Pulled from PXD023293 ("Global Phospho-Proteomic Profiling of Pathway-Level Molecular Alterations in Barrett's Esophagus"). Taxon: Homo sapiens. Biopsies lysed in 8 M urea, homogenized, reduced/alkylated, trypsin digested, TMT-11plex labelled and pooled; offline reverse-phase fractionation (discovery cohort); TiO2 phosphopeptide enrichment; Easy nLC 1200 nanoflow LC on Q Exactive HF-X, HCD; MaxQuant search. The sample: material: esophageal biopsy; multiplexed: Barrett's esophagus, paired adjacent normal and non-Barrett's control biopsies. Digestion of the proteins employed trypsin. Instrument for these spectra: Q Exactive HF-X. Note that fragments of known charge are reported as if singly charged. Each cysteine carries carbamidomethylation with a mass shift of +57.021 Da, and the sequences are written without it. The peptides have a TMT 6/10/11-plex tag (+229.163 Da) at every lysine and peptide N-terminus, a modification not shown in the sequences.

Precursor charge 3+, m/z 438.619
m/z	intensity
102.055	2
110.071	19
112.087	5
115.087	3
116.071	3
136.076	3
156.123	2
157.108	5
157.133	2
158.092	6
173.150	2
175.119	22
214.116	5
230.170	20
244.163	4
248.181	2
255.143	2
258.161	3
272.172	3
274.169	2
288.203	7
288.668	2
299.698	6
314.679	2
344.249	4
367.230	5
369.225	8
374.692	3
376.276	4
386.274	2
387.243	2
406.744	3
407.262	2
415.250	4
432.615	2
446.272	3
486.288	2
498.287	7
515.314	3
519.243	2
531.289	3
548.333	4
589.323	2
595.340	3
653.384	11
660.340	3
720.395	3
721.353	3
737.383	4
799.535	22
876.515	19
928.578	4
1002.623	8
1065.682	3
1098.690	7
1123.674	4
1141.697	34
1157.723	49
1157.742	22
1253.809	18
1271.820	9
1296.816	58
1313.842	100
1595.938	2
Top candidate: REPLKGR, 0.80
Fragment ions:
102.055	2	immonium E
110.071	19	unassigned
112.087	5	immonium R-NH3
115.087	3	unassigned
116.071	3	unassigned
136.076	3	unassigned
156.123	2	unassigned
157.108	5	y(1)-H2O
157.133	2	unassigned
158.092	6	y(1)-NH3
173.150	2	unassigned
175.119	22	y(1)
214.116	5	unassigned
230.170	20	intact tag
244.163	4	unassigned
248.181	2	unassigned
255.143	2	unassigned
258.161	3	b(2) 2+
272.172	3	unassigned
274.169	2	unassigned
288.203	7	unassigned
288.668	2	unassigned
299.698	6	unassigned
314.679	2	unassigned
344.249	4	unassigned
367.230	5	unassigned
369.225	8	unassigned
374.692	3	unassigned
376.276	4	unassigned
386.274	2	b(1)
387.243	2	unassigned
406.744	3	unassigned
407.262	2	unassigned
415.250	4	unassigned
432.615	2	p-H2O 3+
446.272	3	unassigned
486.288	2	unassigned
498.287	7	b(2)-NH3
515.314	3	b(2)
519.243	2	unassigned
531.289	3	unassigned
548.333	4	unassigned
589.323	2	unassigned
595.340	3	b(3)-NH3
653.384	11	unassigned
660.340	3	unassigned
720.395	3	unassigned
721.353	3	unassigned
737.383	4	unassigned
799.535	22	y(5)
876.515	19	unassigned
928.578	4	y(6)
1002.623	8	unassigned
1065.682	3	b(5)-NH3
1098.690	7	unassigned
1123.674	4	unassigned
1141.697	34	unassigned
1157.723	49	unassigned
1157.742	22	unassigned
1253.809	18	unassigned
1271.820	9	unassigned
1296.816	58	unassigned
1313.842	100	p
1595.938	2	unassigned